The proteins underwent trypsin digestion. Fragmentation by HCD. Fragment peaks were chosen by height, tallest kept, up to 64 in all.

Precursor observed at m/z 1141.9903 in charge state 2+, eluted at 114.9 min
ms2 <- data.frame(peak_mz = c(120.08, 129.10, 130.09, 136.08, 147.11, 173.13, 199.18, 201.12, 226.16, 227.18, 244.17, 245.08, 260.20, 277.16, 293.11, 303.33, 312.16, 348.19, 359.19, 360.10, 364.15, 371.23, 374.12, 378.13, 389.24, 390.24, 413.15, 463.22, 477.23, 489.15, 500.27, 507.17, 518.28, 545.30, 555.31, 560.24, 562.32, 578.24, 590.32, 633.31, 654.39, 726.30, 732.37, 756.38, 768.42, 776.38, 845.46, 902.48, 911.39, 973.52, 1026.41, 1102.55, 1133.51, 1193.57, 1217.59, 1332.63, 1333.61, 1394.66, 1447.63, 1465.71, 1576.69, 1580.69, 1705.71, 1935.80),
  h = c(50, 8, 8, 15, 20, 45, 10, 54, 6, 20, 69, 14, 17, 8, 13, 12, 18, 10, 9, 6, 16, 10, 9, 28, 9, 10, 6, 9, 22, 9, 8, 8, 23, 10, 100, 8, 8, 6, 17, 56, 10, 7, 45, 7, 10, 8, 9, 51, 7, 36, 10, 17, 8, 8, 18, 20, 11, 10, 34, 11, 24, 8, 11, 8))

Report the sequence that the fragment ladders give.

The precursor m/z of 1141.9903 at charge 2+ translates to a neutral mass of 2281.966 Da.

y-ion ladder, read starting at the C-terminus, from H2O plus a proton (19.018):
y1 147.11: +128.09 = K
y2 260.20: +113.09 = L/I
y3 389.24: +129.04 = E
y4 518.28: +129.04 = E
y5 633.31: +115.03 = D
y6 732.37: +99.06 = V
y7 845.46: +113.09 = L/I
y8 902.48: +57.02 = G
y9 973.52: +71.04 = A
y10 1102.55: +129.03 = E
y11 1217.59: +115.04 = D
y13 1447.63: +230.04 = perhaps D + D
y14 1576.69: +129.06 = E
y? 1935.80: +359.11 = a gap that this step does not resolve
Spacing between the final y ion and MH+: 347.17 = a gap that this step does not resolve

In the b series, reading runs from the N-terminus and begins at a proton (1.007):
b2 201.12: +200.11 = maybe L/I + S, or T + V; order not shown
b3 348.19: +147.07 = F
b4 463.22: +115.03 = D
b5 578.24: +115.02 = D

Given the precursor mass, the b ion at 578.24 and the y ion at 1576.69 break bonds that are 129.05 apart: E

So far the sequence reads (200.11 Da)FDDEE(230.04 Da)DEAGLVDEELK, with masses in place of the unread parts. Each L may be isoleucine.

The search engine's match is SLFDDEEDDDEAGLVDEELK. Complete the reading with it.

SL weighs 200.116, for the gap of 200.11.
DD weighs 230.054, for the gap of 230.04.
The whole peptide comes to 2281.960 Da, against 2281.966 measured.

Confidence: 99%
Interpreted peaks:
y5	633.31
b2	201.12
y8	902.48
imm(F)	120.08
a2	173.13
y6	732.37
y9	973.52
y13	1447.63
internal FDD	378.13
y14	1576.69
y4	518.28
y1	147.11
y11	1217.59
y10	1102.55
y2	260.20
internal DE	245.08
y15	1705.71
b3	348.19
y3-H2O	371.23
y7	845.46
y3	389.24
b4	463.22
internal DEE	374.12
b5-H2O	560.24
internal FDDE	507.17
y1-H2O	129.10
y1-NH3	130.09
y4-H2O	500.27
y17	1935.80
b5	578.24
internal DDE	360.10